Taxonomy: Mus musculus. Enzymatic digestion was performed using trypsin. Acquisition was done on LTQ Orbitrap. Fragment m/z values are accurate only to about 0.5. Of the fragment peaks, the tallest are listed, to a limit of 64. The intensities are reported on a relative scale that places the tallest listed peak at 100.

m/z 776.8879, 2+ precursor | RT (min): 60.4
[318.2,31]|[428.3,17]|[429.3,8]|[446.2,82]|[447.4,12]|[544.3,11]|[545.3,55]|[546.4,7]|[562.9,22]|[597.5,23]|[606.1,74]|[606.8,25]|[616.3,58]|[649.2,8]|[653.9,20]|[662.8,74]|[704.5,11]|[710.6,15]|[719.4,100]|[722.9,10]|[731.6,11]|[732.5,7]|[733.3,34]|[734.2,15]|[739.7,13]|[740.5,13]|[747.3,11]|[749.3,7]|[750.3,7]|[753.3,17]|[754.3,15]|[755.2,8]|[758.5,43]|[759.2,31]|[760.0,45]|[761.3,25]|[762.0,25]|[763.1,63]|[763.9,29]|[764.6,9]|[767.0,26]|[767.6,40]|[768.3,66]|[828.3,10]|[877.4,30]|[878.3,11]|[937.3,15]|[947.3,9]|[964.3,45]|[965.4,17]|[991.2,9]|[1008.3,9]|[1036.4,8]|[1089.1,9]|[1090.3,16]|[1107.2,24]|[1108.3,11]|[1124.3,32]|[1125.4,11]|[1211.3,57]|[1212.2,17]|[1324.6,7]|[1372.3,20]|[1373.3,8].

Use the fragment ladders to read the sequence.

The uncharged mass of the precursor at m/z 776.8879 (2+) is 1551.761 Da.

For the y series, read from the C-terminus and start from water plus a proton (19.018):
y2 318.2: +299.2 = tentatively L/I + W, order unknown
y3 446.2: +128.0 = K/Q
y4 545.3: +99.1 = V
y5 616.3: +71.0 = A
y6 763.1: +146.8 = F
y7 877.4: +114.3 = N
y8 964.3: +86.9 = S
y9 1124.3: +160.0 = C(+57.02)
y10 1211.3: +87.0 = S
y11 1324.6: +113.3 = L/I
How far from the last y ion to MH+? 228.2 = tentatively D + L/I, or E + V, or M + P, or N + N, order unknown

b-ion ladder, read starting at the N-terminus, from a single proton (1.007):
b ion 937.3: +936.3 = residues left unassigned
b ion 1008.3: +71.0 = A
b ion 1372.3: +364.0 = residues left unassigned
Last b ion to whole peptide (MH+, less water): 162.5 = residues left unassigned

Between the cleavages of b 1372.3 and y 318.2, by the precursor mass: 136.7 = H

The steps fix <gap 228.2>LSC(cam)SNFAV(K/Q)H<gap 162.5>, where a mass stands for residues that they leave open. L is written for L/I.

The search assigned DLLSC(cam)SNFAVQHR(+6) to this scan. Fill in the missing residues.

The gap of 228.2 is DL, calculated 228.111.
The gap of 162.5 is R(+6), calculated 162.121.
Whole peptide: calculated 1551.756 Da, measured 1551.761.

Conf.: 0.99
What each peak is: 719.4 is y12^2+, 446.2 is y3, 606.1 is y10^2+, 662.8 is y11^2+, 763.1 is y6, 616.3 is y5, 1211.3 is y10, 545.3 is y4, 964.3 is y8, 767.6 is precursor-H2O^2+, 1124.3 is y9, 318.2 is y2, 877.4 is y7, 562.9 is y9^2+, 1372.3 is b12, 1212.2 is y10 isotope, 965.4 is y8 isotope, 1090.3 is b10-NH3, 937.3 is b8, 447.4 is y3 isotope, 878.3 is y7 isotope, 1125.4 is y9 isotope, 947.3 is y8-NH3, 1008.3 is b9, 991.2 is b9-NH3, 1373.3 is b12 isotope, 1324.6 is y11, 546.4 is y4 isotope